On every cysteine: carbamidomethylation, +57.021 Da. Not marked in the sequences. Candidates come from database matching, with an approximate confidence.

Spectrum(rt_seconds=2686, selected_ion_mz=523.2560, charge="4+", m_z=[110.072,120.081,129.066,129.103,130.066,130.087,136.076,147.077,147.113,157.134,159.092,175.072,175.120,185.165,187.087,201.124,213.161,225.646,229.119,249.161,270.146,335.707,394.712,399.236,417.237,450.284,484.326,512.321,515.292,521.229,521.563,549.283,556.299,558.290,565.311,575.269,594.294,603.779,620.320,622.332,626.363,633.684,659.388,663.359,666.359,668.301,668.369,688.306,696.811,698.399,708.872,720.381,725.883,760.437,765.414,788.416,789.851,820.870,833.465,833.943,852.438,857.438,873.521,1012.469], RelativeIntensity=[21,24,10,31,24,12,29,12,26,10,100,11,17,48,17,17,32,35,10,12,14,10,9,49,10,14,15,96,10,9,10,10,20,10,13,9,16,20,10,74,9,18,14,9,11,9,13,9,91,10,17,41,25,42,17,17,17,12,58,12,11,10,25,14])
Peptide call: RIELWGEGHCWTDFKR
Chance of being right: 0.99
Calculated mass: 2088.9952 Da | Mass error: -0.2 ppm | Intensity explained: 41% | Bonds covered: 12 of 15 | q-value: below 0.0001 | Precursor neutral mass: 2088.995 Da
Assignments:
ion	m/z
y1	175.120
y3	450.284
y3++	225.646
y4	565.311
y5	666.359
y6	852.438
y7	1012.469
y8++	575.269
y9++	603.779
y10++	668.301
y11++	696.811
y12++	789.851
b3	399.236
b4	512.321
b5	698.399
b13++	820.870
a4	484.326
imm H	110.072
imm F	120.081
imm W	159.092

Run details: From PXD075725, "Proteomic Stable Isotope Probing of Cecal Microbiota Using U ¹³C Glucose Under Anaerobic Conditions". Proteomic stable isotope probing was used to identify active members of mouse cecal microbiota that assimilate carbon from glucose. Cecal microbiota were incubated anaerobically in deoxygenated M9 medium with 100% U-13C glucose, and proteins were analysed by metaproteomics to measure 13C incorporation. Sample conditions: organism: mouse cecal microbiota; treatment: 100% U-13C glucose labelling; medium: deoxygenated M9 medium with 0.3 g/L sodium thioglycolate; setting: anaerobic incubation. Protease for the digest: trypsin. The peptide ions were fragmented by HCD; the mass spectrometer was Orbitrap Fusion Lumos.